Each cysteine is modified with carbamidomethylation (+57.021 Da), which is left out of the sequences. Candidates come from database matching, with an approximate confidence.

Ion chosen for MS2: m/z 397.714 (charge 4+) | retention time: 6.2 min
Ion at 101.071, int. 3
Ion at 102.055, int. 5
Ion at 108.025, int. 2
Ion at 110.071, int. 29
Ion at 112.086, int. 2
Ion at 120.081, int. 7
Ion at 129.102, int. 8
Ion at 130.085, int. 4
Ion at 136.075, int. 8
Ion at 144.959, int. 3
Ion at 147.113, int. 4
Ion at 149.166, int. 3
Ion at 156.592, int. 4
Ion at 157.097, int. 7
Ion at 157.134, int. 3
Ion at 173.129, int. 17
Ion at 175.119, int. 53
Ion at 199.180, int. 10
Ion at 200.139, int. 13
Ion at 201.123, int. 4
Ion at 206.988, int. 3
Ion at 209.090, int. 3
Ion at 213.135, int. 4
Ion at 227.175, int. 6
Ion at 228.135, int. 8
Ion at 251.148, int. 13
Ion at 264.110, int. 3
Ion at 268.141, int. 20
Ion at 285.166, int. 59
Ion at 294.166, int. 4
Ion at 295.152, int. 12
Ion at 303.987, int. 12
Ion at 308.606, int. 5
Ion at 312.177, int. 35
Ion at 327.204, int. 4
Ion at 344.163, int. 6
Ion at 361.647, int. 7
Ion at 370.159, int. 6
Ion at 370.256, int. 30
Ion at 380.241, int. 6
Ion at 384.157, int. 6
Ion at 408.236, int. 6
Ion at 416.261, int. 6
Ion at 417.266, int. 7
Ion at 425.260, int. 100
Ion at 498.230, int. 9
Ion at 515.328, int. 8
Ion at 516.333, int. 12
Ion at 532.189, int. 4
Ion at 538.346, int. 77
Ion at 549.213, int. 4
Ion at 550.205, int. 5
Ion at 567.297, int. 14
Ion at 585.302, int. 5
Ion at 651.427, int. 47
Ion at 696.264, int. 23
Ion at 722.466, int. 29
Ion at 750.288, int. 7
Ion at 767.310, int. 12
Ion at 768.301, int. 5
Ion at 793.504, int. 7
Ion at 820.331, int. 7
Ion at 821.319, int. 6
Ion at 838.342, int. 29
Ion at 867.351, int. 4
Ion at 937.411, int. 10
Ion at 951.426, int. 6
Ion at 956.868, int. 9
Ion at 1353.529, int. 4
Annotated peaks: y(1) (175.119) | y(2) (312.177) | y(2)(2+) (156.592) | y(3) (425.260) | y(3)(2+) (213.135) | y(4) (538.346) | y(5) (651.427) | y(6) (722.466) | y(7) (793.504) | b(2) (157.097) | b(10) (937.411) | y(2)-18 (294.166) | y(2)-17 (295.152) | y(3)-17 (408.236) | a(2) (129.102) | LI-28 internal (199.180) | LI internal (227.175) | LH internal (251.148) | immonium E (102.055) | immonium H (110.071) | immonium R-17 (112.086)
Peptide call: VGNGHSNEAALILHR
Confidence: secure
Other contenders: n/a
Molecular formula: C67H110N24O21
Calculated monoisotopic mass: 1586.8277 Da
Bonds covered: 8 of 14
Stretches of unproven order: V1-G2, N3-E8

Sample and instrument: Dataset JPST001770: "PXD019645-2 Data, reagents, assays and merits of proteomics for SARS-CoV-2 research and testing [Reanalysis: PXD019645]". Digest: trypsin. Spectra from Orbitrap Fusion Lumos.